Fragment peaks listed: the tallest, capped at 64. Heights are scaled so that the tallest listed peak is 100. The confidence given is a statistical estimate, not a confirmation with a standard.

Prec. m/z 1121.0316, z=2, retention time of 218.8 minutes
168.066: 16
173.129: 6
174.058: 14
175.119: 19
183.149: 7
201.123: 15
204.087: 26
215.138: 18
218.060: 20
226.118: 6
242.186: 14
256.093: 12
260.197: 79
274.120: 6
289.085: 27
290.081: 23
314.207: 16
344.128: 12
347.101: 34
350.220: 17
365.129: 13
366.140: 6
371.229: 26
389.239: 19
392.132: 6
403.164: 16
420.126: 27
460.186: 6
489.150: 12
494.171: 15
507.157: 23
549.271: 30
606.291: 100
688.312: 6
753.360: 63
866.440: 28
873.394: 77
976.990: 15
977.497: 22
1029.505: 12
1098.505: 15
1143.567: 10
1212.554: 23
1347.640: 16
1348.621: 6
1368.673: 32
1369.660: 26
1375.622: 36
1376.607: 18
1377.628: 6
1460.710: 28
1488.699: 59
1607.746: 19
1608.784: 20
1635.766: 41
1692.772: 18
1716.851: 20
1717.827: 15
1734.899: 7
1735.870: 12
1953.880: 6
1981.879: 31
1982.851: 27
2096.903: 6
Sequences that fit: {"[Acetyl]-MDMSPLRPQNYLFGC[Carbamidomethyl]ELK": "secure"}
Molecular formula: C98H153N25O29S3
Theoretical neutral mass: 2240.0428 Da
Precursor mass error: +2.6 ppm
Share of listed intensity explained: 73%
Cleavages seen: 13 of 17
Protein's organism: Homo sapiens
Order not fixed by the main ion series: P5-R7, P8-Q9, L17-K18
Assigned peaks:
168.066: 16 <unassigned>
173.129: 6 <unassigned>
174.058: 14 <b1>
175.119: 19 <unassigned>
183.149: 7 <unassigned>
201.123: 15 <unassigned>
204.087: 26 <unassigned>
215.138: 18 <unassigned>
218.060: 20 <internal GC[Carbamidomethyl]>
226.118: 6 <internal PQ>
242.186: 14 <y2-H2O>
256.093: 12 <unassigned>
260.197: 79 <y2>
274.120: 6 <unassigned>
289.085: 27 <b2>
290.081: 23 <internal C[Carbamidomethyl]E>
314.207: 16 <unassigned>
344.128: 12 <unassigned>
347.101: 34 <internal GC[Carbamidomethyl]E>
350.220: 17 <unassigned>
365.129: 13 <internal FGC[Carbamidomethyl]>
366.140: 6 <unassigned>
371.229: 26 <y3-H2O>
389.239: 19 <y3>
392.132: 6 <a3>
403.164: 16 <internal C[Carbamidomethyl]EL>
420.126: 27 <b3>
460.186: 6 <internal GC[Carbamidomethyl]EL>
489.150: 12 <b4-H2O>
494.171: 15 <internal FGC[Carbamidomethyl]E>
507.157: 23 <b4>
549.271: 30 <y4>
606.291: 100 <y5>
688.312: 6 <b11(2+)>
753.360: 63 <y6>
866.440: 28 <y7>
873.394: 77 <b7>
976.990: 15 <y16(2+)>
977.497: 22 <y16(2+)+i>
1029.505: 12 <y8>
1098.505: 15 <b9>
1143.567: 10 <unassigned>
1212.554: 23 <b10>
1347.640: 16 <unassigned>
1348.621: 6 <unassigned>
1368.673: 32 <y11>
1369.660: 26 <unassigned>
1375.622: 36 <b11>
1376.607: 18 <unassigned>
1377.628: 6 <unassigned>
1460.710: 28 <a12>
1488.699: 59 <b12>
1607.746: 19 <unassigned>
1608.784: 20 <unassigned>
1635.766: 41 <b13>
1692.772: 18 <b14>
1716.851: 20 <unassigned>
1717.827: 15 <unassigned>
1734.899: 7 <y14>
1735.870: 12 <unassigned>
1953.880: 6 <unassigned>
1981.879: 31 <b16>
1982.851: 27 <unassigned>
2096.903: 6 <unassigned>

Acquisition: The sample is from Homo sapiens. Experimental condition: material: cell line; strain: OVCAR3. The experiment used HCD for fragmentation.